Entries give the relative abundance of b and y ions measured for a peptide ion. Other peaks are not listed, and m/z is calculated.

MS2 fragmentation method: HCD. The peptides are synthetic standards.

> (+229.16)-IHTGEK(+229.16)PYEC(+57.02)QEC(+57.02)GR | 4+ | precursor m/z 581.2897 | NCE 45
175.1190 = 49 "y1"; 232.1404 = 18 "y2"; 240.6602 = 42 "b2++"; 291.1841 = 19 "b3++"; 319.6948 = 17 "b4++"; 343.2543 = 100 "b1"; 375.5658 = 13 "b6+++"; 384.2161 = 16 "b5++";
392.1711 = 40 "y3"; 407.9167 = 5 "b7+++"; 480.3132 = 50 "b2"; 521.2137 = 27 "y4"; 562.8450 = 22 "b6++"; 581.3608 = 13 "b3"; 638.3823 = 10 "b4"; 649.2722 = 14 "y5";
757.4244 = 4 "b9++"; 767.4249 = 19 "b5"; 809.3029 = 19 "y6"; 837.4397 = 4 "b10++"; 938.3455 = 10 "y7"; 1101.4088 = 8 "y8"; 1198.4615 = 7 "y9"

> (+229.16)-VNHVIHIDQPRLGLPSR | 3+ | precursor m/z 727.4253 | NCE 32
175.1190 = 46 "y1"; 290.6739 = 6 "b3++"; 329.2386 = 14 "b1"; 340.2081 = 10 "b4++"; 359.2037 = 8 "y3"; 443.2816 = 14 "b2"; 448.2773 = 8 "y8++"; 465.2796 = 14 "b6++";
512.3065 = 100 "y9++"; 521.8216 = 8 "b7++"; 529.3093 = 4 "y5"; 579.3351 = 6 "b8++"; 580.3405 = 20 "b3"; 626.3621 = 6 "y11++"; 642.3933 = 6 "y6"; 643.3644 = 8 "b9++";
679.4089 = 24 "b4"; 694.8915 = 12 "y12++"; 751.4335 = 16 "y13++"; 792.4929 = 22 "b5"; 800.9677 = 6 "y14++"; 869.4972 = 10 "y15++"; 911.5361 = 6 "b14++"; 926.5187 = 14 "y16++";
929.5519 = 6 "b6"; 1003.5785 = 18 "b16++"; 1023.6058 = 8 "y9"; 1157.6628 = 12 "b8"

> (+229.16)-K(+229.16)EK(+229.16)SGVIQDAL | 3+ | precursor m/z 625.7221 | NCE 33
132.1019 = 29 "y1"; 203.1390 = 21 "y2"; 537.3679 = 7 "b3++"; 609.3947 = 14 "b5++"; 658.9289 = 71 "b6++"; 715.4709 = 79 "b7++"; 716.4707 = 14 "b2"; 779.5002 = 57 "b8++";
837.0137 = 100 "b9++"; 872.5322 = 36 "b10++"

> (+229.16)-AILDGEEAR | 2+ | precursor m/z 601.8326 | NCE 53
175.1190 = 92 "y1"; 246.1561 = 76 "y2"; 301.2073 = 100 "b1"; 375.1987 = 13 "y3"; 414.2914 = 42 "b2"; 504.2412 = 1 "y4"; 527.3754 = 11 "b3"; 561.2627 = 26 "y5";
642.4024 = 19 "b4"; 676.2897 = 1 "y6"; 699.4238 = 9 "b5"; 789.3737 = 1 "y7"; 828.4664 = 3 "b6"